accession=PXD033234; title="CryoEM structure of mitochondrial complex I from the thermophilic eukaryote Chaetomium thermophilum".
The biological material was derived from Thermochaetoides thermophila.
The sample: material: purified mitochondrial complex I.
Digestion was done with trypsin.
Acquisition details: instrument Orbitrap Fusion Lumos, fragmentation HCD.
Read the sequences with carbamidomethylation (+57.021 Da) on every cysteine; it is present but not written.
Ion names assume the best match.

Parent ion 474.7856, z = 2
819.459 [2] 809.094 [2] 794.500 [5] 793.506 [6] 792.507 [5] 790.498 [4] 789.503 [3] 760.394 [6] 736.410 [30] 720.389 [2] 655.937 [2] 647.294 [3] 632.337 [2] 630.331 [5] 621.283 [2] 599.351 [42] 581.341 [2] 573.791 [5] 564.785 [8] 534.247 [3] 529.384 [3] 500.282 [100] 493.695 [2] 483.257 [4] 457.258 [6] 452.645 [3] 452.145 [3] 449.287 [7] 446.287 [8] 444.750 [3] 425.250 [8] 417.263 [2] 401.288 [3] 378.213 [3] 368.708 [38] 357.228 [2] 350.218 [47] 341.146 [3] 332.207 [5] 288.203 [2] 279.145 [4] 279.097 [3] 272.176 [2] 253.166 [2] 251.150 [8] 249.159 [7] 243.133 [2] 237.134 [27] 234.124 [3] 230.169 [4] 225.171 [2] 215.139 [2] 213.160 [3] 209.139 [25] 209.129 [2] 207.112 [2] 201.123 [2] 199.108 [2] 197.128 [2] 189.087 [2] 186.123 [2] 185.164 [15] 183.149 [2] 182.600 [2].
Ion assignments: 185.16 a2, 197.13 internal VP, 209.14 internal HV-CO, 213.16 b2, 237.13 internal HV, 251.15 internal LH, 332.21 b3-H2O, 350.22 b3, 368.71 y6^2, 425.25 y7^2, 449.29 b4, 483.26 y4-NH3, 500.28 y4, 581.34 y5-H2O, 599.35 y5, 736.41 y6
Candidates, best first:
1. VLHVPIDR	very likely, 95%
Modifications: none; Monoisotopic mass: 947.5553 Da; Share of listed intensity explained: 71%; Bond coverage: 4 of 7; Protein match: Mitochondrial protein import protein mas5-like protein (CTHT_0067190, G0SGQ5); Observed mass: 947.557 Da; Residues whose order the peaks leave open: P5-R8